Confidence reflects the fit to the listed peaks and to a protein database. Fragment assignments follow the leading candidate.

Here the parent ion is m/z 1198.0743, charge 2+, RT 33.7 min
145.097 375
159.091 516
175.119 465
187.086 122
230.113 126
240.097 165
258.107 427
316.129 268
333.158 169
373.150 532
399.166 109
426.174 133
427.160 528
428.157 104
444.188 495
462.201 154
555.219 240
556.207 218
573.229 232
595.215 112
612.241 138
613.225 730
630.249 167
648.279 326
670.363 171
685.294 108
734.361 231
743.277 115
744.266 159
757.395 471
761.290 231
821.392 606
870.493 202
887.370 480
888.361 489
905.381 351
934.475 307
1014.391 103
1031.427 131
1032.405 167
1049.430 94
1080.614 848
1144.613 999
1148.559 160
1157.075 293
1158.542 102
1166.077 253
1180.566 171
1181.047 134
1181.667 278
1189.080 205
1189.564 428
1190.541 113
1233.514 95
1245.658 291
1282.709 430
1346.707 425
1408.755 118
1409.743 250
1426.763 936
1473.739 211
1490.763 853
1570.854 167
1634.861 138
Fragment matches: none made
Interpretation: none found
Neutral mass: 2394.134 Da

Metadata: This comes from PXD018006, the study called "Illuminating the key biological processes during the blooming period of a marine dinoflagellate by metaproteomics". Organism of origin: Prorocentrum donghaiense. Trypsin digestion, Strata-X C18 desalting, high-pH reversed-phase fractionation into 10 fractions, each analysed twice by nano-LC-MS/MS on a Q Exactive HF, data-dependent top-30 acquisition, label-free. Sample conditions: material: cells (field phytoplankton); setting: coastal sea, dinoflagellate bloom area; extract: tryptic peptides, high-pH reversed-phase fraction. Peptides were produced with trypsin as the protease. Setup: Q Exactive HF, HCD.